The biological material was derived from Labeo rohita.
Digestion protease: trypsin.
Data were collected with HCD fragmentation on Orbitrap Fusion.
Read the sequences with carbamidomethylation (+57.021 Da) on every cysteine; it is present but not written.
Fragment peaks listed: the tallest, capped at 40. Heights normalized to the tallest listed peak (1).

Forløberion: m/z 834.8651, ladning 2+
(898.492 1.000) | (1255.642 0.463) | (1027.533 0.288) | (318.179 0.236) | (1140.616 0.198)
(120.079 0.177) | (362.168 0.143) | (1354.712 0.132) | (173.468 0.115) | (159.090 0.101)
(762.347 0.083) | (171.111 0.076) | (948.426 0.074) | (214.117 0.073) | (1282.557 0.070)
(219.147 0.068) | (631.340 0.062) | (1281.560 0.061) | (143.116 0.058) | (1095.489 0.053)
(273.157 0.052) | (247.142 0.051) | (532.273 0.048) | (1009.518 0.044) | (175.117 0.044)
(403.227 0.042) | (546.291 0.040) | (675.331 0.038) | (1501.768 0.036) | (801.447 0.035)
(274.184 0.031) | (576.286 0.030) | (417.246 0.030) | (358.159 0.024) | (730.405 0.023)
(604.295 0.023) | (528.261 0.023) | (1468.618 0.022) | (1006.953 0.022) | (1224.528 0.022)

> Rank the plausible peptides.
* NSWGEFWGESGWAR: firm, 99%

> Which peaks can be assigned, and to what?
175.117 -> y1; 576.286 -> y5; 762.347 -> y7; 948.426 -> y8; 1095.489 -> y9; 1224.528 -> y10; 1281.560 -> y11; 120.079 -> immonium F; 159.090 -> immonium W; 1282.557 -> y11 isotope

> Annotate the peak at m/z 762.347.
m/z 762.347 is assigned as y7, that is, the last 7 residues (GESGWAR), charge 1+.

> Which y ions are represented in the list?
y1, y5, y7, y8, y9, y10 and y11.